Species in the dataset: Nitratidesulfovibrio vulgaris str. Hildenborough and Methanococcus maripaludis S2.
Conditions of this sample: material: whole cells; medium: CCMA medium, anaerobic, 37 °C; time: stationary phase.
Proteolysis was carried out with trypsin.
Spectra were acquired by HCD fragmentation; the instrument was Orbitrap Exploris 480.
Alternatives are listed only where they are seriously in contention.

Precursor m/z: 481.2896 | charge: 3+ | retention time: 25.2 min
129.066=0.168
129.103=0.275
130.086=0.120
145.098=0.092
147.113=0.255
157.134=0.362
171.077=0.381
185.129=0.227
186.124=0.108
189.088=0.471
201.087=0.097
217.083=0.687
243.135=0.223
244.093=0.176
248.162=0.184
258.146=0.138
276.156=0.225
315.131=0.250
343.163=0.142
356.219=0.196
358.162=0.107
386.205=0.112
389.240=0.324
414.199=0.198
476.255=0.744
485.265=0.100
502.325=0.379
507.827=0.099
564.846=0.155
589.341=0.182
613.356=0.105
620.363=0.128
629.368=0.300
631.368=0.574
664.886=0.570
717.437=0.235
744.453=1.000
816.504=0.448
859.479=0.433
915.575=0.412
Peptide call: LAENVVVKIPMTK (99%)
PTMs: none
Precursor mass error: +6.6 ppm
Explained intensity: 46%
Backbone bonds with an ion: 11 of 12
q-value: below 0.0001
Taxon: Methanococcus maripaludis
Measured neutral mass: 1440.847 Da
Residues whose order the peaks leave open: P10-M11
Fragment annotation:
  147.113 y1
  248.162 y2
  476.255 y4
  589.341 y5
  717.437 y6
  816.504 y7
  915.575 y8
  507.827 y9^2
  564.846 y10^2
  629.368 y11^2
  664.886 y12^2
  185.129 b2
  129.103 y1-18
  130.086 y1-17
  620.363 y11-18^2
  157.134 a2
  315.131 internal AEN
  343.163 internal ENV
  414.199 internal AENV
Probably co-isolated: TDLEILEK/2 at m/z 480.77, with b2 217.083, y2 276.156, y3 389.240, y4 502.325, y5 631.368, y6 744.453, y7 859.479